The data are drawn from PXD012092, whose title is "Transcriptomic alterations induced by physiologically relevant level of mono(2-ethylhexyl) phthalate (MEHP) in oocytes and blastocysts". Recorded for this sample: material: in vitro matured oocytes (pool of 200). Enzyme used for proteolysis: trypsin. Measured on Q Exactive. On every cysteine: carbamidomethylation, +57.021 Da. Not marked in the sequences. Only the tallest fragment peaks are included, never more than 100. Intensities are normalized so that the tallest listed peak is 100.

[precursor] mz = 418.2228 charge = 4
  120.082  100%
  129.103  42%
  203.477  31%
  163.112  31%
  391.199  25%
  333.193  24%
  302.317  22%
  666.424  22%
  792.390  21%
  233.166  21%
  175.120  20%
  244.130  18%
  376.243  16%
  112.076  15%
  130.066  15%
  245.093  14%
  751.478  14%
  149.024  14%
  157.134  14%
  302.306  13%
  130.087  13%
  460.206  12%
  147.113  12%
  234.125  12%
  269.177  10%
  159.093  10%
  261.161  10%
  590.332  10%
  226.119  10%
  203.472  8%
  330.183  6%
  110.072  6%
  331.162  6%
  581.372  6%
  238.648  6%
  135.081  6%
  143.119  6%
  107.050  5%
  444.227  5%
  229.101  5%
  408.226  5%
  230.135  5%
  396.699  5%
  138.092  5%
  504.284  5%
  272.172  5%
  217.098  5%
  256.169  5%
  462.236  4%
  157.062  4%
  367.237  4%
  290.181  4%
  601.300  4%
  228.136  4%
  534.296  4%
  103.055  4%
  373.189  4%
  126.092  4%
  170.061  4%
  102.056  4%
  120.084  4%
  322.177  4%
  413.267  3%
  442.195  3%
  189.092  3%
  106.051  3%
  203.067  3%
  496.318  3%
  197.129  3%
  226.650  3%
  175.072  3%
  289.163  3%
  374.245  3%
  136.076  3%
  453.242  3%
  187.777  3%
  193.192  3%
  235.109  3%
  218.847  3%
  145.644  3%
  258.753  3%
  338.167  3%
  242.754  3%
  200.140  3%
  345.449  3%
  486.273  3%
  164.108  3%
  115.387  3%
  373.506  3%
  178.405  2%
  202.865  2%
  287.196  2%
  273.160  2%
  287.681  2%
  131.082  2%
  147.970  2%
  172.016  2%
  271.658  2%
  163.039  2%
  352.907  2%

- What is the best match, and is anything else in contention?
  KDFINFISDKEWK [firm]

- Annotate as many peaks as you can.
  {"147.113": "y1", "333.193": "y2", "462.236": "y3", "590.332": "y4", "792.390": "y6", "396.699": "y6++", "453.242": "y7++", "244.130": "b2", "391.199": "b3", "504.284": "b4", "129.103": "y1-H2O", "130.087": "y1-NH3", "444.227": "y3-H2O", "226.119": "b2-H2O", "373.189": "b3-H2O", "486.273": "b4-H2O", "601.300": "b5-NH3", "331.162": "int(SDK)", "460.206": "int(SDKE)", "102.056": "immonium E", "120.082": "immonium F", "159.093": "immonium W"}

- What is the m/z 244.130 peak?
  m/z 244.130 corresponds to b2, i.e. the first 2 residues (KD), charge 1+.

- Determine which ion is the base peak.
  m/z 120.082 corresponds to immonium F, i.e. the immonium ion of phenylalanine.

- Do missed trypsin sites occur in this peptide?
  2 missed: after K1 and K10.

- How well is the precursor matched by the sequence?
  The m/z should be 418.2201 in theory, so the error is +6.5 ppm.